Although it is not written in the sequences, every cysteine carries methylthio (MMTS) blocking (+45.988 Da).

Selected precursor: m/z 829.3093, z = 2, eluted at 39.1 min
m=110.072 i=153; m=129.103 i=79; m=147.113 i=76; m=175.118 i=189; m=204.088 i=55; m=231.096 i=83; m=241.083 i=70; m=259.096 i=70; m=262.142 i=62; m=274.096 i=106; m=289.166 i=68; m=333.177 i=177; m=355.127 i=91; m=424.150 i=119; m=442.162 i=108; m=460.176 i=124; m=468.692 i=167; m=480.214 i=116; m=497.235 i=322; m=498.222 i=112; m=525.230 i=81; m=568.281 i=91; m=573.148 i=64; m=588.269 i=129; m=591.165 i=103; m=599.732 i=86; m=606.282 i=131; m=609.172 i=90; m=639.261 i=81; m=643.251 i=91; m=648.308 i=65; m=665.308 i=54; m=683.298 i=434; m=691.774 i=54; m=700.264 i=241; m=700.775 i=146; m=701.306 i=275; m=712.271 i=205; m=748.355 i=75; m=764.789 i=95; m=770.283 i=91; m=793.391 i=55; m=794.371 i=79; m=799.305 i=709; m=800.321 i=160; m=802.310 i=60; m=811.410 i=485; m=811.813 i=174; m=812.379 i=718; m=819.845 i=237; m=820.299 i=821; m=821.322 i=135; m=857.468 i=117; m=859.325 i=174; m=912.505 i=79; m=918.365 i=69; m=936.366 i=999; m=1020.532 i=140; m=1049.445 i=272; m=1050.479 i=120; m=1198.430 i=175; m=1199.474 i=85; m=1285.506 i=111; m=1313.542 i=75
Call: EENSCIHSSCTAER (prob. 99%)
Matched intensity: 46% | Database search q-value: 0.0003 | Protein match: C3 and PZP-like, alpha-2-macroglobulin domain containing 8 (Mug6, A0A8I6AG69) | Position in protein: 418-431 | Taxon: Rattus norvegicus
Identified fragments: 936.366 y8, 820.299 precursor-H2O++, 799.305 y7, 1049.445 y9, 700.264 y12++, 712.271 y6, 175.118 y1, 1198.430 y10, 468.692 y8++, 110.072 Imm-H, 460.176 b4, 442.162 b4-H2O, 591.165 b5-H2O, 764.789 y13++, 643.251 y11++, 355.127 b3-H2O, 609.172 b5, 599.732 y10++, 231.096 a2, 525.230 y9++, 259.096 b2, 241.083 b2-H2O, 918.365 y8-H2O

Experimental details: The sample was prepared from Rattus norvegicus. Sample details: strain: BXH6 recombinant inbred; material: liver; genotype: wild type. For digestion, trypsin was used. Acquired on Orbitrap Exploris 480 with HCD.